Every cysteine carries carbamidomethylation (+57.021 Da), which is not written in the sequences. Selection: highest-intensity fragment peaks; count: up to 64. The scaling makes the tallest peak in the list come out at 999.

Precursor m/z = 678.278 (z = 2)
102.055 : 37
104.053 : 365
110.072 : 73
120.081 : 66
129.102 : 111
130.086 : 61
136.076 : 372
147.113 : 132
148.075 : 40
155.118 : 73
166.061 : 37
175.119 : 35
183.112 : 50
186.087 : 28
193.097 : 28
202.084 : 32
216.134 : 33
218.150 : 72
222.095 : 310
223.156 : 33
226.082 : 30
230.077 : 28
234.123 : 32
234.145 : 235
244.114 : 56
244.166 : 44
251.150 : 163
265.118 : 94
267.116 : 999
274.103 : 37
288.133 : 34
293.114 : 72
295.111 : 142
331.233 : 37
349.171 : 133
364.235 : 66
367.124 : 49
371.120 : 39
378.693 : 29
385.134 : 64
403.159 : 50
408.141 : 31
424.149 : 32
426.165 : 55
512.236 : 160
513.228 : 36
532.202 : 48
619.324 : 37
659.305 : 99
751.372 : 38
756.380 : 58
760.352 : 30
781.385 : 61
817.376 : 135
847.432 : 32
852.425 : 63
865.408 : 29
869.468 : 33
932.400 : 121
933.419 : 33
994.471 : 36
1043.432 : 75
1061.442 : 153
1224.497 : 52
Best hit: MYEDGTFYDSK (99%)
Mods: none | Molecular formula: C60H82N12O22S | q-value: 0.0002 | Source protein: Transthyretin-like family protein (ttr-26, Q9XXR5) | Position in protein: 50-60 | Organism: Caenorhabditis elegans | Observed mass: 1354.541 Da | Stretches of unproven order: none
Interpreted peaks:
m/z 267.12: a2
m/z 136.08: immonium Y
m/z 104.05: immonium M
m/z 234.15: y2
m/z 512.24: y4
m/z 1061.44: y9
m/z 295.11: b2
m/z 817.38: y7
m/z 349.17: y3
m/z 147.11: y1
m/z 932.40: y8
m/z 129.10: y1-H2O
m/z 659.31: y5
m/z 265.12: int YE-CO
m/z 1043.43: y9-H2O
m/z 293.11: int YE
m/z 120.08: immonium F
m/z 130.09: y1-NH3
m/z 426.17: int FYD
m/z 1224.50: y10
m/z 102.06: immonium E
m/z 274.10: int DGT
m/z 216.13: y2-H2O
m/z 408.14: int YED
m/z 760.35: y6

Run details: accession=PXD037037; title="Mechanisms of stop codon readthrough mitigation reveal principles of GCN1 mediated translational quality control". Species in the dataset: Caenorhabditis elegans and Homo sapiens. Protein digestion was performed with trypsin. Spectra were acquired by HCD fragmentation; the instrument was Q Exactive HF.